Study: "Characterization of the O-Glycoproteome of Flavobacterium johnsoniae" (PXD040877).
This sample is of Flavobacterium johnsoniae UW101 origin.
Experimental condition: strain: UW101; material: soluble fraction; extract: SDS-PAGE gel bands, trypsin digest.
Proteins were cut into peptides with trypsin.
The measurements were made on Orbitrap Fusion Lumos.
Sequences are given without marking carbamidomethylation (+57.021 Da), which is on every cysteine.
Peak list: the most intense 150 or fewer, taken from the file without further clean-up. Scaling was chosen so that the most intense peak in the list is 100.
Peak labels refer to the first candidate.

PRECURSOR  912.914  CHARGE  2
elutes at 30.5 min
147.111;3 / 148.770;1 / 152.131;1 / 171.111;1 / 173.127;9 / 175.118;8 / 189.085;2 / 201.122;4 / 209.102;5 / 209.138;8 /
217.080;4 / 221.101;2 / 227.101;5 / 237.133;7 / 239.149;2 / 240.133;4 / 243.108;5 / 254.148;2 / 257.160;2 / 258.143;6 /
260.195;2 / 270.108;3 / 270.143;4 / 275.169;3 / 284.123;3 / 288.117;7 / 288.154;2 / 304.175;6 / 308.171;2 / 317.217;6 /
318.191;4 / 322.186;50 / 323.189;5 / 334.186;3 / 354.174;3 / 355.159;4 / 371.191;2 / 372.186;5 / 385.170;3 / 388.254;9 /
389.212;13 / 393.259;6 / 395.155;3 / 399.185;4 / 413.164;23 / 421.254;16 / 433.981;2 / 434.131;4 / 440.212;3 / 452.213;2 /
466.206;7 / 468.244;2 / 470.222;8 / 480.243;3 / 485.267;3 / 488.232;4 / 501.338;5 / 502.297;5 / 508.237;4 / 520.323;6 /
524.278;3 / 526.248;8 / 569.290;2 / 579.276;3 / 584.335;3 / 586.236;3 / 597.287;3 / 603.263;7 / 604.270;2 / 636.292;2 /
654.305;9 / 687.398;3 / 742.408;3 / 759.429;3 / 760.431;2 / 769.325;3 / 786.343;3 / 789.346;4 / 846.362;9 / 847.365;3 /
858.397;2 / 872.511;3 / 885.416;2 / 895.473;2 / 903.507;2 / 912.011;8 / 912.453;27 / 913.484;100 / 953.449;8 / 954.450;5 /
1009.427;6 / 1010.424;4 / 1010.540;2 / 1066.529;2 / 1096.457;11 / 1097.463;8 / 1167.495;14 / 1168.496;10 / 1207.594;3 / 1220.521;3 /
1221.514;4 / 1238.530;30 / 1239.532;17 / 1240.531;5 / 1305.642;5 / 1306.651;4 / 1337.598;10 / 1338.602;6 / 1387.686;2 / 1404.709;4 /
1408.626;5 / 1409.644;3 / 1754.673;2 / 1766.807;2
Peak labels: a2 (173.127); y1 (175.118); b2 (201.122); SEA-H2O internal (270.108); b3-H2O (270.143); SEA internal (288.117); b3 (288.154); EAVA internal (371.191); b4-H2O (399.185); y4 (466.206); b5-H2O (470.222); b5 (488.232); b6-H2O (569.290); y5-NH3 (586.236); y5 (603.263); y5 M+1 (604.270); y6 (789.346); y7 (846.362); y7 M+1 (847.365); y8 (1009.427); y8 M+1 (1010.424); y9 (1096.457); y9 M+1 (1097.463); y10 (1167.495); y10 M+1 (1168.496); y11-H2O (1220.521); y11-NH3 (1221.514); y11 (1238.530); y11 M+1 (1239.532); y11 M+2 (1240.531); y12 (1337.598); y12 M+1 (1338.602); y13 (1408.626)
Peptide: SLSEAVAASYGWHGAM(diox)R - 85%
Modifications: dioxidation on M16
Formula: C78H117N23O26S
Protein: Multifunctional fusion protein (secDF, A5FHP4)
Observed mass: 1823.813 Da